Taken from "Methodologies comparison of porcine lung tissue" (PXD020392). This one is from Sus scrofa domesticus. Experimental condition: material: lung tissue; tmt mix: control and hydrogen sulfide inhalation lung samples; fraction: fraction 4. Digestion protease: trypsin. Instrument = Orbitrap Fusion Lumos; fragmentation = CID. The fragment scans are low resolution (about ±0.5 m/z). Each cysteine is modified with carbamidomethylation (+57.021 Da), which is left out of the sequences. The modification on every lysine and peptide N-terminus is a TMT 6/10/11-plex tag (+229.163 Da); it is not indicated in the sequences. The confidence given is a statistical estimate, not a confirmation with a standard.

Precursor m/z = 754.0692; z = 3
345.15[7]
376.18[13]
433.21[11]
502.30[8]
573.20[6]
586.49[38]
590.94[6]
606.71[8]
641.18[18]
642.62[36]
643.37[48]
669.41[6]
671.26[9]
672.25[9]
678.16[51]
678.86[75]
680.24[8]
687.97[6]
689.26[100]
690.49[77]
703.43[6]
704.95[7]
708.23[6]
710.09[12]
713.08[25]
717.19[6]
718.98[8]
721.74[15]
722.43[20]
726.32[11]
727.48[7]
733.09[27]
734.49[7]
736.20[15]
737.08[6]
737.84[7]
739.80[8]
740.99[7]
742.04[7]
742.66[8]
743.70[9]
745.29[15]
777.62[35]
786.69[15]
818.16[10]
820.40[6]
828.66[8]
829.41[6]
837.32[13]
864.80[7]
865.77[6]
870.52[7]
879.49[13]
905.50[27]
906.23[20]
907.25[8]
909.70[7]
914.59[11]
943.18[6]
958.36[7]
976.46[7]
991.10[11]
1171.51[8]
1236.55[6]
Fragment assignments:
* 376.18 = y1 +K
* 689.26 = y4 +PTD
* 345.15 = y4++
* 905.50 = y6 +SE
* 976.46 = y7 +A
* 914.59 = b6
* 1171.51 = b8 +QE
* 586.49 = b8++
* 642.62 = b9++ +I
* 678.86 = b10++ +A
* 786.69 = b12++ +SE
* 943.18 = b15++ +PTD
* 669.41 = b10-H2O++
* 713.08 = b11-H2O++
* 777.62 = b12-H2O++
Sequence: AIEEELQEIASEPTDK (99%)
Chemical formula: C92[13C]8H164N20[15N]2O36
Monoisotopic mass: 2259.1888 Da
Cleavages seen: 6 of 15
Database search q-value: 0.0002
Neutral mass: 2259.186 Da
Order taken from the database: A1-L6, Q7-E8, S11-E12, P13-D15